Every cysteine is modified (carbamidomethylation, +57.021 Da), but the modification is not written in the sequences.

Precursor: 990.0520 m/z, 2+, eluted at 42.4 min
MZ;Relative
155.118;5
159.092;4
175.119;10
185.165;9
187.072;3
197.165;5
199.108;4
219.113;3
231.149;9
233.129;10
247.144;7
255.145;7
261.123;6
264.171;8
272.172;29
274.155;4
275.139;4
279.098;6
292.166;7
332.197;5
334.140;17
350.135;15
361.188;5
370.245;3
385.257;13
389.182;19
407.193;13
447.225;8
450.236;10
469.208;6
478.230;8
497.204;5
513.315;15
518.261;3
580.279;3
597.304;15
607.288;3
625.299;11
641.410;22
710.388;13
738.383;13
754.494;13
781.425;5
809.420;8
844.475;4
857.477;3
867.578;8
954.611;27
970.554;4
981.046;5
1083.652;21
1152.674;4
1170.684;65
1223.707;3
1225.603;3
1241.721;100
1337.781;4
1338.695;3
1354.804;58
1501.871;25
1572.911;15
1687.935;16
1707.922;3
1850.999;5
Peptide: KYDAFLASESLIKQIPR - almost certain, 99%
PTMs: none
Mass error: +0.3 ppm
Intensity explained: 89%
Backbone bonds with an ion: 16 of 16
Species: Homo sapiens
Neutral mass: 1978.089 Da
Marked peaks:
| m/z | ion |
|---|---|
| 175.119 | y1+ |
| 272.172 | y2+ |
| 385.257 | y3+ |
| 513.315 | y4+ |
| 641.410 | y5+ |
| 754.494 | y6+ |
| 867.578 | y7+ |
| 954.611 | y8+ |
| 1083.652 | y9+ |
| 1170.684 | y10+ |
| 1241.721 | y11+ |
| 1354.804 | y12+ |
| 1501.871 | y13+ |
| 1572.911 | y14+ |
| 1687.935 | y15+ |
| 844.475 | y15++ |
| 1850.999 | y16+ |
| 292.166 | b2+ |
| 407.193 | b3+ |
| 478.230 | b4+ |
| 625.299 | b5+ |
| 738.383 | b6+ |
| 809.420 | b7+ |
| 1225.603 | b11+ |
| 1338.695 | b12+ |
| 1707.922 | b15+ |
| 255.145 | y2-NH3+ |
| 1152.674 | y10-H2O+ |
| 1223.707 | y11-H2O+ |
| 1337.781 | y12-NH3+ |
| 274.155 | b2-H2O+ |
| 275.139 | b2-NH3+ |
| 389.182 | b3-H2O+ |
| 607.288 | b5-H2O+ |
| 264.171 | a2+ |
| 450.236 | a4+ |
| 597.304 | a5+ |
| 710.388 | a6+ |
| 781.425 | a7+ |
| 981.046 | prec-H2O++ |
| 187.072 | internal DA |
| 219.113 | internal AF |
| 279.098 | internal YD |
| 332.197 | internal AFL |
| 334.140 | internal DAF |
| 350.135 | internal YDA |
| 370.245 | internal IKQ |
| 447.225 | internal DAFL |
| 497.204 | internal YDAF |

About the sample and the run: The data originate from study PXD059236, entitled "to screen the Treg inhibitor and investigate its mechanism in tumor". The sample comes from Homo sapiens. 293T-RUNX1-Clu-Myc cells pretreated with MG132 (5 µM, 1 h), then Lac for 6 h; anti-RUNX1 or IgG immunoprecipitation, SDS-PAGE with silver staining, gel strips cut into 2 mm slices, in-gel digestion; Orbitrap Fusion Lumos LC-MS/MS. Digestion protease: trypsin. Measured on Orbitrap Fusion Lumos (HCD).